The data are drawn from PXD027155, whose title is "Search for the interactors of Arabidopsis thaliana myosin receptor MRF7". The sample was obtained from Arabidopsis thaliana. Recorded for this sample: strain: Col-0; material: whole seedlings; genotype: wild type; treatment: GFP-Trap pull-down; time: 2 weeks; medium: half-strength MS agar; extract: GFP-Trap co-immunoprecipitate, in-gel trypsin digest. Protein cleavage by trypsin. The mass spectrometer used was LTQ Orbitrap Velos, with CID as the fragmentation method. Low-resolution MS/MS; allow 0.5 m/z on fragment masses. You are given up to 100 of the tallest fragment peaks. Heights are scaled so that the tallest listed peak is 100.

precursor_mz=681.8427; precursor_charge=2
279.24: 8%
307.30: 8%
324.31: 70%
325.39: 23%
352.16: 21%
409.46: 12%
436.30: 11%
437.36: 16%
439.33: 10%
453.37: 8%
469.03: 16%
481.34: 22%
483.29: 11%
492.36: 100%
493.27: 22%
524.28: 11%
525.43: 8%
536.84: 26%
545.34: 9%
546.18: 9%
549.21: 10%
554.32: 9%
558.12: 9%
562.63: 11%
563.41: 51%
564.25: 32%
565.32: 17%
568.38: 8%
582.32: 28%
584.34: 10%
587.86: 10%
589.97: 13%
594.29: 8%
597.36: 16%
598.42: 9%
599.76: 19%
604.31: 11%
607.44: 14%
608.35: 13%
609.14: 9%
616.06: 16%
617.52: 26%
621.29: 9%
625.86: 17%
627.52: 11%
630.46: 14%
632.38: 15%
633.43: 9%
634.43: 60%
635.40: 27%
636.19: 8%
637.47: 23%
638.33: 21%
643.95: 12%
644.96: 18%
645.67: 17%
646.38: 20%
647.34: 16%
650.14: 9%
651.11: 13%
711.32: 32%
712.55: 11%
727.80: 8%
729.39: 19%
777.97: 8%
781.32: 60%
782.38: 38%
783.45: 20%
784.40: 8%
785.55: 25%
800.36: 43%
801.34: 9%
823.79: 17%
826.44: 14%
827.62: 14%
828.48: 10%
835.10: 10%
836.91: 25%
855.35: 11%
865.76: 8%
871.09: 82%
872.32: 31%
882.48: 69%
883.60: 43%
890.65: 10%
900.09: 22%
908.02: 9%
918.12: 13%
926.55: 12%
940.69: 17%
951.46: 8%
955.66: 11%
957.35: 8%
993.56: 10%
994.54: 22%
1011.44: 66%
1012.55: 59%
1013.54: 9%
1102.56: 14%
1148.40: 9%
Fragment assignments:
492.36,y4
563.41,y5 +A
634.43,y6 +A
781.32,y7 +F
882.48,y8 +T
1011.44,y9 +E
352.16,b2 +[Carbamidomethyl]-FF
481.34,b3 +E
582.32,b4 +T
729.39,b5 +F
800.36,b6 +A
711.32,b5-H2O
951.46,b8-NH3
324.31,a2
453.37,a3
554.32,a4
493.27,y4+i
635.40,y6+i
782.38,y7+i
801.34,b6+i
883.60,y8+i
Match: [Carbamidomethyl]-FFETFAAPFTK [0.50]
Neutral mass: 1361.671 Da